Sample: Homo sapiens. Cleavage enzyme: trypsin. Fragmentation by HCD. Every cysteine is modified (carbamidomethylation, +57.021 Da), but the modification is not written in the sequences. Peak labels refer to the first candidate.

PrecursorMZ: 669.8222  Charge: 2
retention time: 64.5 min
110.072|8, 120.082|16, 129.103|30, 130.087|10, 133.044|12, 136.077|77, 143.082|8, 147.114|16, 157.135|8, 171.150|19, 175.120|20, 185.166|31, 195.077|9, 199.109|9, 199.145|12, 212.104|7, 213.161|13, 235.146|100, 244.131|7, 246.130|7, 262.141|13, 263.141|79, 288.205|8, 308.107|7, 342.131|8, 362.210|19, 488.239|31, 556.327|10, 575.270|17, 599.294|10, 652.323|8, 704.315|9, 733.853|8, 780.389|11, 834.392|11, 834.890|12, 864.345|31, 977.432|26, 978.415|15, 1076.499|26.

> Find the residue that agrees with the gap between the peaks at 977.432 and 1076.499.
Gap of 99.067 observed, consistent with residue mass 99.068 for valine (V).

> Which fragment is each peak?
m/z 129.103: y1-H2O
m/z 130.087: y1-NH3
m/z 133.044: immonium C(cam)
m/z 136.077: immonium Y
m/z 147.114: y1
m/z 171.150: internal VV-CO
m/z 185.166: internal VL-CO
m/z 199.145: internal VV
m/z 213.161: internal VL
m/z 235.146: a2
m/z 244.131: y2-H2O
m/z 262.141: y2
m/z 263.141: b2
m/z 342.131: internal PQ[+0.9840]D
m/z 362.210: b3
m/z 488.239: y4
m/z 575.270: y5
m/z 704.315: y6
m/z 864.345: y7
m/z 977.432: y8
m/z 1076.499: y9

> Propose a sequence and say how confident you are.
YVVLCESPQ[+0.9840]DK
Assignment confidence: 99%

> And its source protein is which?
TBC1 domain family member 15 (TBC1D15, Q8TC07), residues 180 to 190.

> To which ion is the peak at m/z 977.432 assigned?
Identity of m/z 977.432: y8 - the last 8 residues (LCESPQDK), charge 1+.

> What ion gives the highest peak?
m/z 235.146 is assigned as a2, that is, the first 2 residues (YV), charge 1+, minus CO.